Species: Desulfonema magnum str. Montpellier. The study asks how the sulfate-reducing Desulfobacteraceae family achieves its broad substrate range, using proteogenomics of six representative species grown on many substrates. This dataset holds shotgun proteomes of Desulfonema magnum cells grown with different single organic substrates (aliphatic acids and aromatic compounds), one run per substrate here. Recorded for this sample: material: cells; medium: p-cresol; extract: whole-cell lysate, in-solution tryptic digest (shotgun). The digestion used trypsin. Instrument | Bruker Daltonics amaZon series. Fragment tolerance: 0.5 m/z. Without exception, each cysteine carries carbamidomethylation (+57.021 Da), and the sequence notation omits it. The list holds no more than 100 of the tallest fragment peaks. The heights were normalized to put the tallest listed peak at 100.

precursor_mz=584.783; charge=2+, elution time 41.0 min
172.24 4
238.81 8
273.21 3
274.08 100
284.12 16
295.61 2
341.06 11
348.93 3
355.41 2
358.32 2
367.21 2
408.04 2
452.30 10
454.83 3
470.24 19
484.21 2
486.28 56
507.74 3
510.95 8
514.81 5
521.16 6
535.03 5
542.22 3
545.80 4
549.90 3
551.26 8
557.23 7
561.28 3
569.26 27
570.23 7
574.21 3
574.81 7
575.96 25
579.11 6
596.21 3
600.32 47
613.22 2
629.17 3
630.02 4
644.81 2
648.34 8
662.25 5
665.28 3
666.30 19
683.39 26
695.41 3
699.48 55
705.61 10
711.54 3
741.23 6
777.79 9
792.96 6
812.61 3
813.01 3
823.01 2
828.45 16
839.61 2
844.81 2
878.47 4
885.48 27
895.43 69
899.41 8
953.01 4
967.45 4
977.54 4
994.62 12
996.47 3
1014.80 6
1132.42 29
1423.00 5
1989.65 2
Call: GPEGEVNPDVR (prob. 99%)
Calculated mass: 1167.5520 Da; Explained intensity: 71%; Bonds covered: 8 of 10; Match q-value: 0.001; Residues whose order the peaks leave open: G1-P2, P8-D9
Assignments: 274.08 (y2), 895.43 (b9), 486.28 (y4), 699.48 (y6), 600.32 (y5), 569.26 (b6), 885.48 (y8), 683.39 (b7), 575.96 (p-H2O^2+), 470.24 (b5), 666.30 (b7-NH3), 284.12 (b3), 828.45 (y7), 994.62 (b10), 341.06 (b4), 452.30 (b5-H2O), 551.26 (b6-H2O), 570.23 (b6 isotope), 878.47 (b9-NH3), 977.54 (b10-NH3), 665.28 (b7-H2O), 507.74 (y9^2+), 996.47 (y9-H2O)